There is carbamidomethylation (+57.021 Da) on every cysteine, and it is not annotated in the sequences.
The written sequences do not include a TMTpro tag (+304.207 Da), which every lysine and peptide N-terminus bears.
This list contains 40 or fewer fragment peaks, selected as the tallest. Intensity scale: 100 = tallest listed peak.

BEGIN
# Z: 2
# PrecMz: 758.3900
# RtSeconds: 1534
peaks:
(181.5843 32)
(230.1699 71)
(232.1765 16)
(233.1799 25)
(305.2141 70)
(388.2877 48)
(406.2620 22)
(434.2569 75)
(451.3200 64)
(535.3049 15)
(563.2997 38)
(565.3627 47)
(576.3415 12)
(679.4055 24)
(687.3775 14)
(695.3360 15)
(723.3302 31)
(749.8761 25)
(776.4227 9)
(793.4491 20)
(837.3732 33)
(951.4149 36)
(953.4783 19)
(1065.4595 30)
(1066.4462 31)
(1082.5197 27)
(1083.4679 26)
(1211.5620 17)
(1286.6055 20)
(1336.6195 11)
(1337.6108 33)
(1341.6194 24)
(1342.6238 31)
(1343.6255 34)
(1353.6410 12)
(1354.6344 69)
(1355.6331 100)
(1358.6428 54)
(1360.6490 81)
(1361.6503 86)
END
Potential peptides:
1) EECNNNK - confident
Share of listed intensity explained: 42%
Cleavages seen: 6 of 6
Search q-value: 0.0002
Protein: RING-type E3 ubiquitin transferase (PF3D7_0826500, C0H4Y0)
Protein positions: 22-28
Neutral mass: 1514.765 Da
Order not shown by the fragments: none
Fragment matches: 434.26: b1+, 305.21: whole tag, 451.32: y1+, 565.36: y2+, 563.30: b2+, 951.41: b5+, 837.37: b4+, 723.33: b3+, 1065.46: b6+, 1082.52: y6+, 749.88: parent-NH3++, 679.41: y3+, 406.26: a1+, 793.45: y4+, 953.48: y5+, 695.34: a3+, 535.30: a2+, 776.42: y4-NH3+

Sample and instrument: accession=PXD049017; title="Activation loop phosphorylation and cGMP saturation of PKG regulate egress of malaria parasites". organism=Plasmodium falciparum 3D7. Saponin-lysed schizonts, urea extraction, LysC/trypsin digestion, TMTpro 18-plex labelling, SMOAC (TiO2 and Fe-NTA) phosphopeptide enrichment, high-pH reversed-phase fractionation; nanoLC on 50 cm EASY-Spray column, Orbitrap DDA with HCD MS2 and SPS MS3. Digested with trypsin. The measurements used Orbitrap Eclipse as the mass spectrometer and HCD for fragmentation.